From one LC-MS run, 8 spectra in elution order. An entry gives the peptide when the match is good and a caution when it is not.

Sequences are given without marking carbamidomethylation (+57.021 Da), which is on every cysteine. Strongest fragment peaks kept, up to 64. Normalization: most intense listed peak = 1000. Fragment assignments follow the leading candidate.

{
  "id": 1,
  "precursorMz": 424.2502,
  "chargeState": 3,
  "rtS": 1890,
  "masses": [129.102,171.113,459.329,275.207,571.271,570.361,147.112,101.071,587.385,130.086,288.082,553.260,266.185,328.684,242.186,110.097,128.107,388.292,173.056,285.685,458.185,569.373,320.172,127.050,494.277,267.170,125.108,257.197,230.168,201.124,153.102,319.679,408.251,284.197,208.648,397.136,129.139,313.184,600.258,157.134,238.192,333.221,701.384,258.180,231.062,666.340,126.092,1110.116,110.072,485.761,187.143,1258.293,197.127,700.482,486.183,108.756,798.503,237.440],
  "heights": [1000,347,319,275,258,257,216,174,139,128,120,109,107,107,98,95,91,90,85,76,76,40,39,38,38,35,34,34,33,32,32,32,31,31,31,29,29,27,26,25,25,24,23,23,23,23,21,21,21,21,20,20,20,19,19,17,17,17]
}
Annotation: y1 (147.112) | y2 (275.207) | y3 (388.292) | y4 (459.329) | y4(2+) (230.168) | y5 (587.385) | y7(2+) (408.251) | y9(2+) (494.277) | b2 (284.197) | b3(2+) (171.113) | b5 (571.271) | y1-18 (129.102) | y1-17 (130.086) | y2-18 (257.197) | y2-17 (258.180) | y5-17 (570.361) | y5-17(2+) (285.685) | y9-17(2+) (485.761) | b2-18 (266.185) | b2-17 (267.170) | b5-18 (553.260) | b6-18 (666.340) | a1 (128.107) | internal GD (173.056) | internal DD (231.062) | internal IK (242.186) | internal GDD (288.082) | internal LQA (313.184) | imm Q (101.071)
Rank 1: [+42.0106]-LKGDDLQAIKK - 0.90
Intensity explained: 82%; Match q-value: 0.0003; Taxon: Homo sapiens

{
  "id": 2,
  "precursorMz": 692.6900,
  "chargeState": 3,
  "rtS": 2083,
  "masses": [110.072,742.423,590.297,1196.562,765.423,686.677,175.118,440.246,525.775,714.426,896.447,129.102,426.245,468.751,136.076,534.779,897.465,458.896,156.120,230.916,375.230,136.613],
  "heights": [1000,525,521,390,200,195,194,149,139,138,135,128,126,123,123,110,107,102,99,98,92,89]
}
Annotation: y1 (175.118) | y7 (765.423) | y11 (1196.562) | b8 (742.423) | b9(2+) (440.246) | b10(2+) (468.751) | b11(2+) (525.775) | b12(2+) (590.297) | a8 (714.426) | precursor-17(3+) (686.677) | imm H (110.072) | imm Y (136.076)
Rank 1: RVAVTGGTHGNEMSGVYLAR with an M+1 precursor - 0.90
Intensity explained: 77%; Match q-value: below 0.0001; Taxon: Homo sapiens

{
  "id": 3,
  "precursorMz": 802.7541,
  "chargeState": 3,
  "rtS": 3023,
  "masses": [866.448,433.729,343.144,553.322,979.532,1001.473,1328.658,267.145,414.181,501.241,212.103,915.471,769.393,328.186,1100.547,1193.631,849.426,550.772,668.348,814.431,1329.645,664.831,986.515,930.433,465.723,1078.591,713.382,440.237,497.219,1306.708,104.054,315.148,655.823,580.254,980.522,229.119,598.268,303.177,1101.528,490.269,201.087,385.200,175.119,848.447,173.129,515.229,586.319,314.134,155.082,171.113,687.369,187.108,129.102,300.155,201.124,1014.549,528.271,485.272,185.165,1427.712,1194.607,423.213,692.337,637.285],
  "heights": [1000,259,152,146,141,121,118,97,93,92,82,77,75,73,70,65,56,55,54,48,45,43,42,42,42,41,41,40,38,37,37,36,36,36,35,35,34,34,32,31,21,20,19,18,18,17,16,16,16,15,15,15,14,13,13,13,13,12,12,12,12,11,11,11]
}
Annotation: y1 (175.119) | y2 (303.177) | y3 (440.237) | y4 (553.322) | y5 (668.348) | y6 (769.393) | y6(2+) (385.200) | y7 (866.448) | y7(2+) (433.729) | y8 (979.532) | y8(2+) (490.269) | y9 (1078.591) | y10 (1193.631) | y11 (1306.708) | b2 (155.082) | b3 (212.103) | b4 (343.144) | b5 (414.181) | b6 (515.229) | b10 (930.433) | b10(2+) (465.723) | b11 (1001.473) | b11(2+) (501.241) | b12 (1100.547) | b12(2+) (550.772) | b14 (1328.658) | b14(2+) (664.831) | b15 (1427.712) | y3-17 (423.213) | y7-18 (848.447) | y7-17 (849.426) | b6-18 (497.219) | b7-18 (598.268) | b14-18(2+) (655.823) | a4 (315.148) | internal AV (171.113) | internal EA (201.087) | internal LD-28 (201.124) | internal LD (229.119) | internal EAV (300.155) | internal PTD (314.134) | internal VLD (328.186) | internal PTDIHQ (692.337) | imm M (104.054)
Rank 1: [+26.0157]-AGGMATTGKEAVLDVIPTDIHQR - 0.85; or something else - 0.15
Intensity explained: 85%; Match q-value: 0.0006; Taxon: Homo sapiens

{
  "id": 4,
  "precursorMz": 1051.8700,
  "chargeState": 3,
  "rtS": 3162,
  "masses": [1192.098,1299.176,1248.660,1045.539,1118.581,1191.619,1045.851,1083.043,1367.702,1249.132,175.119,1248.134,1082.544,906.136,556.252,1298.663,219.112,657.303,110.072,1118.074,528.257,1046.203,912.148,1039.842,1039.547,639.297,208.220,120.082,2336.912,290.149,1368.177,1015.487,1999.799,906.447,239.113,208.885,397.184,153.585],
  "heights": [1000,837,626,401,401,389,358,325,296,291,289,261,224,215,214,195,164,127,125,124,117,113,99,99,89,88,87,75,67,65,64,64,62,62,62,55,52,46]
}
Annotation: y1 (175.119) | y20(2+) (1082.544) | y21(2+) (1118.074) | y22(2+) (1191.619) | y23(2+) (1248.134) | y24(2+) (1298.663) | b2 (219.112) | b3 (290.149) | b5 (556.252) | b6 (657.303) | b26(2+) (1367.702) | y9-17 (1015.487) | b6-18 (639.297) | a5 (528.257) | precursor-17(3+) (1045.539) | imm H (110.072) | imm F (120.082) | y20(2+) isotope (1083.043) | y21(2+) isotope (1118.581) | y24(2+) isotope (1299.176)
Rank 1: FAAEHTIFASNTSSLQITSIANATTRQDR with an M+2 precursor - 0.80; or something else - 0.20

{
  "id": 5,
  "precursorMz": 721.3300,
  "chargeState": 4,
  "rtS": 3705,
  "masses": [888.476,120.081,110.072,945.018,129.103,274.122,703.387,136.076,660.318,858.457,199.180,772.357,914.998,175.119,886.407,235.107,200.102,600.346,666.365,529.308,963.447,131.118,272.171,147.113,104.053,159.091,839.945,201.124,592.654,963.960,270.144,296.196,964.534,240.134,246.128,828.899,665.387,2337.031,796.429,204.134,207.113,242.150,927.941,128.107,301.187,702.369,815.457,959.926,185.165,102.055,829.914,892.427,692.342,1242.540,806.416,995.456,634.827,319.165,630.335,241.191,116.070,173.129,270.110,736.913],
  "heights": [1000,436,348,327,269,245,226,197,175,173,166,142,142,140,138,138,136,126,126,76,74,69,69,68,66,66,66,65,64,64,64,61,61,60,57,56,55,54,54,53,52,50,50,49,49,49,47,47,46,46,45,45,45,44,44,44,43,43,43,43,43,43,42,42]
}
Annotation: y1 (175.119) | y2 (272.171) | y6 (666.365) | y11(2+) (634.827) | y12(2+) (692.342) | y13(2+) (772.357) | y14(2+) (828.899) | y15(2+) (886.407) | y16(2+) (959.926) | y17(2+) (995.456) | b9 (963.447) | internal AVA (242.150) | imm M (104.053) | imm H (110.072) | imm F (120.081)
Rank 1: MPNTFMAVAM[+15.9949]DLCDRDSPFGSIHPR with an M+1 precursor - 0.85; or something else - 0.15
Intensity explained: 26%; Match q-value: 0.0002; Taxon: Homo sapiens

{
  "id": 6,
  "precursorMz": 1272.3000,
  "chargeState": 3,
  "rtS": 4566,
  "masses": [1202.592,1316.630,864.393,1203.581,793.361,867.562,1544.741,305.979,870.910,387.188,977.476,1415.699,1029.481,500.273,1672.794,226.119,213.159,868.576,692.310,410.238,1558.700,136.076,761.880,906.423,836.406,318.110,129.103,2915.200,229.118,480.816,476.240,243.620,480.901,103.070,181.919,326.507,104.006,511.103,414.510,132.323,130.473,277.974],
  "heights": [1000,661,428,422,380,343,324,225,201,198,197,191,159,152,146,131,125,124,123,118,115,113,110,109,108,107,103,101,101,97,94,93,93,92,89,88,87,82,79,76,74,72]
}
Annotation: y4 (476.240) | y6 (692.310) | y7 (793.361) | y8 (864.393) | y9 (977.476) | y11 (1202.592) | y12 (1316.630) | y13 (1415.699) | y14 (1544.741) | b3 (318.110) | b14 (1558.700) | b15(2+) (836.406) | b19(2+) (1029.481) | y1-18 (129.103) | b16-18(2+) (870.910) | b17-18(2+) (906.423) | internal LV (213.159) | internal PQ (226.119) | internal LD (229.118) | internal SALD (387.188) | internal PQLA (410.238) | imm Y (136.076)
Rank 1: EGMYIAEEIHNTGLLSALDLVEVNPQLATSEEEAK with an M+1 precursor - 0.90
Intensity explained: 66%; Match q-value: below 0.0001; Taxon: Homo sapiens

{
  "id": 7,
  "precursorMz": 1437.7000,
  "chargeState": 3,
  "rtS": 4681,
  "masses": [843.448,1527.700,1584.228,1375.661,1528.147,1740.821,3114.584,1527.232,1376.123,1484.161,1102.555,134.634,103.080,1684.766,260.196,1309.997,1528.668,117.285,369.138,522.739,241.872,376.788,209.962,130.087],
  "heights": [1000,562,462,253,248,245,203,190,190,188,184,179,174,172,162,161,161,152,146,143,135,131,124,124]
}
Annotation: y2 (260.196) | y7 (843.448) | y9 (1102.555) | y14 (1740.821) | y24(2+) (1375.661) | y26(2+) (1484.161) | y27(2+) (1527.700) | y28(2+) (1584.228) | b31(2+) (1684.766) | y1-17 (130.087)
Rank 1: GSLSVEEQLSLISGCPN[+0.9840]IQEAVEGAMHIQECVPEDLELK with an M+1 precursor - 0.40; or GSLSVEEQLSLISGCPNIQ[+0.9840]EAVEGAMHIQECVPEDLELK with an M+1 precursor - 0.10; or GSLSVEEQLSLISGCPNIQEAVEGAMHIQ[+0.9840]ECVPEDLELK with an M+1 precursor - 0.05; or something else - 0.45

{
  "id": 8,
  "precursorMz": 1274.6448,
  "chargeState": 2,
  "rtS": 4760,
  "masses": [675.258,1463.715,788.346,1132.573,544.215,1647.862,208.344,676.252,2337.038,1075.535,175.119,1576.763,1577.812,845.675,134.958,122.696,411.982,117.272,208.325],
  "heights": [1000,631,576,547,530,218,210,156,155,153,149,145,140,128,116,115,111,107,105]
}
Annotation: y1 (175.119) | y10 (1075.535) | y11 (1132.573) | y14 (1463.715) | y16 (1647.862) | b4 (544.215) | b5 (675.258) | b6 (788.346)
Rank 1: [+42.0106]-ICNNMLLAISMIGTAEAMNLGIR - 0.40; or something else - 0.60

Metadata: The sample is from Homo sapiens. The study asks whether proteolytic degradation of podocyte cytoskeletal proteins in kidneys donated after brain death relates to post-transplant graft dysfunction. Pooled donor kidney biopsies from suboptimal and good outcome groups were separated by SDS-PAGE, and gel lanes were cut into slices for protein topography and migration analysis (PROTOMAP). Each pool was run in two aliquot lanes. Sample conditions: run type: fraction series; material: kidney cortex biopsy, pooled; fraction: gel slice 16. Peptides were produced with trypsin as the protease. The experiment used Q Exactive HF as its mass spectrometer.